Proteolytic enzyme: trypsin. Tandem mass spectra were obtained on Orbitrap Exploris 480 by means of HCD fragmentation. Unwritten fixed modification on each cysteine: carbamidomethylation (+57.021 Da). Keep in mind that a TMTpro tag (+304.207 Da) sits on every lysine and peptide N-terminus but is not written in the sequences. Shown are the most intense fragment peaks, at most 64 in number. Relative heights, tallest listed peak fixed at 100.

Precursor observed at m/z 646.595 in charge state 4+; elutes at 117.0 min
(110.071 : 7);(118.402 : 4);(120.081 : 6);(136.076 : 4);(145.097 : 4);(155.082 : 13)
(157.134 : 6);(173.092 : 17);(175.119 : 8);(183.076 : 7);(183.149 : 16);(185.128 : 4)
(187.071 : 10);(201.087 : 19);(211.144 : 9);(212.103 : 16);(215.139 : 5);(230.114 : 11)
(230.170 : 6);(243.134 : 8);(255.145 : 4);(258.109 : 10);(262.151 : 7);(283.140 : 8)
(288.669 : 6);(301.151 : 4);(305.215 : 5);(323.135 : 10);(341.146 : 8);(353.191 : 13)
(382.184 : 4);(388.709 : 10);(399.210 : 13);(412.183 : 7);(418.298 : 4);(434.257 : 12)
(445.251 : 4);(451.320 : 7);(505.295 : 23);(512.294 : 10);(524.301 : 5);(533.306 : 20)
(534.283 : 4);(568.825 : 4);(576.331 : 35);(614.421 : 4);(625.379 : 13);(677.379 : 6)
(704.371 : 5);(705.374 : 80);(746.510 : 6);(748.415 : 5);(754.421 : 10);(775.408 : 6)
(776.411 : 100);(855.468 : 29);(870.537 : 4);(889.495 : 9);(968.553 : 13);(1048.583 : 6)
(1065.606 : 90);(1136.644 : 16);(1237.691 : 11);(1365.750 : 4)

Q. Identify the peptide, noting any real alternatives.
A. EAAEAIEAEGATAPLTELLHSR
P(correct): 99%

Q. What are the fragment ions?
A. 110.071: imm H, 145.097: int(AT-CO), 155.082: int(AT-H2O), 157.134: int(AI-CO), 173.092: int(AT), 175.119: y1, 183.076: int(AE-H2O), 183.149: int(PL-CO), 185.128: int(AI), 187.071: int(EG), 201.087: int(AE), 211.144: int(PL), 212.103: int(GAT-H2O), 215.139: int(LT), 230.114: int(GAT), 243.134: int(IE), 258.109: int(AEG), 262.151: y2, 301.151: int(GATA), 305.215: whole tag, 382.184: y3-NH3, 399.210: y3, 434.257: b1, 505.295: b2, 512.294: y4, 524.301: y9-H2O²⁺, 533.306: y9²⁺, 568.825: y10²⁺, 576.331: b3, 625.379: y5, 677.379: a4, 705.374: b4, 748.415: a5, 754.421: y6, 776.411: b5, 855.468: y7, 889.495: b6, 968.553: y8, 1048.583: y9-NH3, 1065.606: y9, 1136.644: y10, 1237.691: y11, 1365.750: y13

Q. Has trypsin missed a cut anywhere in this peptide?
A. None present.

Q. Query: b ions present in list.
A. b1, b2, b3, b4, b5 and b6.

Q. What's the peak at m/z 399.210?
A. m/z 399.210 is due to y3, that is, the last 3 residues (HSR), charge 1+.

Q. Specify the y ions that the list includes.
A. y1, y2, y3, y4, y5, y6, y7, y8, y9, y10, y11 and y13.